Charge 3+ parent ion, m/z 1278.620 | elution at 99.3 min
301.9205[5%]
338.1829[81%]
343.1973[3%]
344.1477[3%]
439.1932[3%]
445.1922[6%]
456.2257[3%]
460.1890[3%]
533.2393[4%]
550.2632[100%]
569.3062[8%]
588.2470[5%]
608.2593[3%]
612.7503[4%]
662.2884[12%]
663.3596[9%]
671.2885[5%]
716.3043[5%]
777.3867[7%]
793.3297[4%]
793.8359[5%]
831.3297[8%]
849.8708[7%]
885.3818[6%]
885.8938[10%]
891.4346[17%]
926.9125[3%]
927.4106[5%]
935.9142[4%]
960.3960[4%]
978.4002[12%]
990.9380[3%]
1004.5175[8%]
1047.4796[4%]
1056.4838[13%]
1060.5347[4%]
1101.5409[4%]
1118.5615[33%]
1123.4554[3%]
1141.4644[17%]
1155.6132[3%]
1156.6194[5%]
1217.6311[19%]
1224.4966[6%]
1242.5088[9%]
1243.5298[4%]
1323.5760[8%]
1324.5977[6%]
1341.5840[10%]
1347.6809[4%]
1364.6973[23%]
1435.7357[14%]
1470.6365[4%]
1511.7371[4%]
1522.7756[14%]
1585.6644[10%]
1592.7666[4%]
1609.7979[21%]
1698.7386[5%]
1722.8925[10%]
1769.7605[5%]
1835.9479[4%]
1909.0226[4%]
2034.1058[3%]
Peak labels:
y_2 +YR	338.1829
y_4 +PD	550.2632
y_6 +NI	777.3867
y_7 +N	891.4346
y_8 +L	1004.5175
y_9 +N	1118.5615
y_10 +V	1217.6311
y_11 +F	1364.6973
y_12 +A	1435.7357
y_13 +S	1522.7756
y_14 +S	1609.7979
y_15 +L	1722.8925
y_16 +L	1835.9479
b_5	460.1890
b_6 +Q	588.2470
b_7 +Q	716.3043
b_8 +D	831.3297
b_9 +F	978.4002
b_10 +Y	1141.4644
b_11 +T	1242.5088
b_12 +V	1341.5840
b_13 +E	1470.6365
b_14 +D	1585.6644
b_15 +L	1698.7386
b_16 +A	1769.7605
y_4-NH3	533.2393
y_9-NH3	1101.5409
y_11-NH3	1347.6809
y_14-NH3	1592.7666
b_9-H2O	960.3960
b_10-H2O	1123.4554
b_11-H2O	1224.4966
b_12-H2O	1323.5760
int. TQL	343.1973
int. VED	344.1477
int. TVED	445.1922
Ranked matches:
1. AGPSM[Oxidation]QQDFYTVEDLATQLLSSAFVNLNNIPDYR - 0.99
Theoretical neutral mass: 3832.8254 Da; Matched intensity: 77%; Backbone bonds with an ion: 25 of 33; Species: Homo sapiens; Observed mass: 3832.838 Da; Stretches of unproven order: A1-M5, T17-Q18, N29-I30, P31-D32, Y33-R34

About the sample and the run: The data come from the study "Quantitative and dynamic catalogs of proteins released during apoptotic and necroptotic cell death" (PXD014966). Sample from Homo sapiens. Recorded for this sample: time: 7 h; method: label-free. The proteins had been digested by trypsin. Note that fragmentation was by HCD.